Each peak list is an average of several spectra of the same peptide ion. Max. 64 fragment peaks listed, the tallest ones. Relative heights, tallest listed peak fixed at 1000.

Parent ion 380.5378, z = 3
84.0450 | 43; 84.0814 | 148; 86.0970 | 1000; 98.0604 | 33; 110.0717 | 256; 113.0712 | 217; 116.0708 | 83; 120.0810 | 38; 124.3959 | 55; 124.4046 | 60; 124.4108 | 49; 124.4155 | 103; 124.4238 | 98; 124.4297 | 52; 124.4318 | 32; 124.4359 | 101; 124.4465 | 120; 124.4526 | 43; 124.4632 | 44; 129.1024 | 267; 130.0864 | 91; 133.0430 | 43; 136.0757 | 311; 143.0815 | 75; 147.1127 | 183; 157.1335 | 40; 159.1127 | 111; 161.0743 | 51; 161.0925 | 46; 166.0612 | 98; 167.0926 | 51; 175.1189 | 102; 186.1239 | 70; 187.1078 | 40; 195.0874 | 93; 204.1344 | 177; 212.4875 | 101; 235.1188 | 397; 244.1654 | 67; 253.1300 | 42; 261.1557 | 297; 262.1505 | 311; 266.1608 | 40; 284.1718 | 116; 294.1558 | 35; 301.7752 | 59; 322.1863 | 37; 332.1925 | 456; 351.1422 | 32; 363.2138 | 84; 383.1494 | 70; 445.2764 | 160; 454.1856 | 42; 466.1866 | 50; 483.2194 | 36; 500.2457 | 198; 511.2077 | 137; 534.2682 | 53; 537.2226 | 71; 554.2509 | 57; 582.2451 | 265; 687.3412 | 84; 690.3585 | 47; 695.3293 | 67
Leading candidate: MGH(+57.02)AGAIIAGGK
Reliability: toss-up, 50%
Runners-up: M(+57.02)GHAGAIIAGGK (long shot, 30%); (+57.02)-MGHAGAIIAGGK (long shot, 20%)
Source protein: Succinate--CoA ligase [ADP-forming] subunit alpha (sucD, P0AGE9)
Residues: 245-256
Species: Escherichia coli
Peak labels under the best match:
84.08,imm(K-NH3)
86.10,imm(L/I)
110.07,imm(H)
129.10,y1-H2O
130.09,y1-NH3
147.11,y1
161.07,a2
186.12,y2-H2O
187.11,y2-NH3
204.13,y2
261.16,y3
332.19,y4
383.15,b3
445.28,y5
454.19,b4
483.22,a5
511.21,b5
554.25,a6
582.25,b6
695.33,b7

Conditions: Species: Escherichia coli. MS2 fragmentation method: HCD.